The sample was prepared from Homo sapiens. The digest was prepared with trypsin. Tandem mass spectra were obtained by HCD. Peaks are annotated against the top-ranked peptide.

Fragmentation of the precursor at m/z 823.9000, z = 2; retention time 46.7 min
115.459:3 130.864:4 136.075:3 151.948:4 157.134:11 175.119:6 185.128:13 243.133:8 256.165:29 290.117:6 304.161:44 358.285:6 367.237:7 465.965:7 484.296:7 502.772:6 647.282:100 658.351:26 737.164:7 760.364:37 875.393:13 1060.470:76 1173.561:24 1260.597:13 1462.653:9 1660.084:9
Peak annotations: [(157.134, "a2"), (175.119, "y1"), (185.128, "b2"), (256.165, "b3"), (290.117, "internal AMS"), (304.161, "y2"), (647.282, "y5"), (760.364, "y6"), (875.393, "y7"), (1060.470, "y9"), (1173.561, "y10"), (1260.597, "y11"), (1462.653, "y13")]
Best hit: AIAMSLGQDIPMDQ(deam)R
ID confidence: 99%
Other possibilities: none
Share of listed intensity explained: 80%; From protein: E3 ubiquitin-protein ligase HUWE1 (HUWE1, Q7Z6Z7)